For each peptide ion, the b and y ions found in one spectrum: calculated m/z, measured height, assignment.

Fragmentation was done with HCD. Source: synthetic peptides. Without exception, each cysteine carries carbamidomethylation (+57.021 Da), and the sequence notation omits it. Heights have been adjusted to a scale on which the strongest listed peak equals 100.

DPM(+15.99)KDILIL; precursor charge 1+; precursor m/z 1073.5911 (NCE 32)
488.22 <100>(b4) 603.24 <89>(b5) 716.33 <77>(b6) 829.41 <59>(b7) 942.50 <34>(b8)

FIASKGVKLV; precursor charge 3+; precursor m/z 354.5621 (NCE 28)
118.09 <33>(y1) 231.17 <35>(y2) 261.16 <18>(b2) 322.23 <23>(y6(2+)) 332.20 <3>(b3) 359.27 <28>(y3) 365.74 <48>(y7(2+)) 401.26 <100>(y8(2+))
457.81 <30>(y9(2+)) 515.36 <46>(y5) 643.45 <25>(y6) 730.48 <32>(y7) 801.52 <22>(y8)

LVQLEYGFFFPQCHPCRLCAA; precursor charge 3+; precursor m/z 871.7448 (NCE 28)
213.16 <38>(b2) 321.12 <4>(y3) 341.22 <88>(b3) 454.30 <16>(b4) 492.73 <3>(y8(2+)) 572.74 <4>(y9(2+)) 583.34 <14>(b5) 590.31 <5>(y5)
685.30 <100>(y11(2+)) 750.34 <5>(y6) 758.83 <41>(y12(2+)) 803.43 <3>(b7) 832.37 <32>(y13(2+)) 847.39 <83>(y7) 905.90 <21>(y14(2+)) 934.41 <65>(y15(2+))
984.45 <23>(y8) 1015.94 <55>(y16(2+)) 1080.47 <31>(y17(2+)) 1137.01 <22>(y18(2+)) 1144.48 <12>(y9) 1201.04 <9>(y19(2+)) 1272.54 <4>(y10) 1369.59 <82>(y11)
1516.66 <14>(y12) 1663.73 <7>(y13)

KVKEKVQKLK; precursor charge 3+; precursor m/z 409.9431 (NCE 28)
147.11 <20>(y1) 260.20 <12>(y2) 388.29 <9>(y3) 485.31 <16>(b4) 500.83 <68>(y8(2+)) 516.35 <25>(y4) 541.36 <27>(b9(2+)) 550.36 <100>(y9(2+))
613.40 <11>(b5) 615.42 <23>(y5) 872.56 <36>(y7)

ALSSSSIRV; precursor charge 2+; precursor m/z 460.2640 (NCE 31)
118.09 <11>(y1) 185.13 <18>(b2) 272.16 <5>(b3) 274.19 <3>(y2) 387.27 <3>(y3) 401.72 <2>(b8(2+)) 474.30 <7>(y4) 561.34 <12>(y5)
648.37 <21>(y6) 735.40 <100>(y7) 802.44 <2>(b8) 848.48 <3>(y8)

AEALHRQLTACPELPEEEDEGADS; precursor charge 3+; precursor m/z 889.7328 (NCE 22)
106.05 <1>(y1) 221.08 <11>(y2) 349.14 <4>(y4) 546.30 <5>(b10(2+)) 593.20 <1>(y6) 626.32 <28>(b11(2+)) 722.25 <1>(y7) 739.36 <23>(b13(2+))
795.91 <100>(b14(2+)) 844.43 <1>(b15(2+)) 908.95 <8>(b16(2+)) 1038.00 <11>(b18(2+)) 1077.39 <30>(y10) 1095.51 <7>(b19(2+)) 1160.03 <15>(b20(2+)) 1188.54 <10>(b21(2+))
1190.47 <2>(y11) 1224.06 <17>(b22(2+)) 1281.57 <2>(b23(2+)) 1416.56 <3>(y13)

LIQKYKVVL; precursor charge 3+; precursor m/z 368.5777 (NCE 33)
132.10 <100>(y1) 227.18 <19>(b2) 231.17 <29>(y2) 355.23 <22>(b3) 439.28 <4>(y7(2+)) 458.33 <14>(y4) 483.33 <5>(b4) 621.40 <15>(y5)
646.39 <15>(b5) 749.49 <23>(y6) 873.56 <4>(b7)

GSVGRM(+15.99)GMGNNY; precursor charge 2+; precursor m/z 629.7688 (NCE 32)
145.06 <19>(b2) 182.08 <50>(y1) 296.12 <41>(y2) 301.15 <6>(b4) 396.68 <6>(b8(2+)) 457.25 <30>(b5) 482.21 <7>(b10(2+)) 508.21 <9>(y9(2+))
539.23 <13>(b11(2+)) 557.74 <10>(y10(2+)) 604.29 <19>(b6) 661.31 <23>(b7) 792.35 <100>(b8) 849.37 <48>(b9) 963.41 <82>(b10) 1015.41 <73>(y9)
1077.46 <21>(b11) 1114.48 <9>(y10)

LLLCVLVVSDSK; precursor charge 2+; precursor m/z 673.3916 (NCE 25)
147.11 <11>(y1) 227.18 <98>(b2) 234.14 <12>(y2) 340.26 <22>(b3) 436.20 <20>(y4) 500.29 <17>(b4) 503.77 <5>(y9(2+)) 535.27 <25>(y5)
560.31 <45>(y10(2+)) 599.36 <24>(b5) 616.85 <6>(y11(2+)) 634.34 <30>(y6) 712.44 <6>(b6) 747.42 <100>(y7) 846.49 <62>(y8) 1006.52 <80>(y9)
1119.61 <57>(y10)

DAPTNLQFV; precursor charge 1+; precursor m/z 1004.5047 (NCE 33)
118.09 <21>(y1) 187.07 <5>(b2) 265.15 <14>(y2) 284.12 <16>(b3) 385.17 <16>(b4) 393.21 <10>(y3) 499.21 <25>(b5) 612.30 <100>(b6)
740.36 <10>(b7) 818.44 <13>(y7) 887.43 <7>(b8)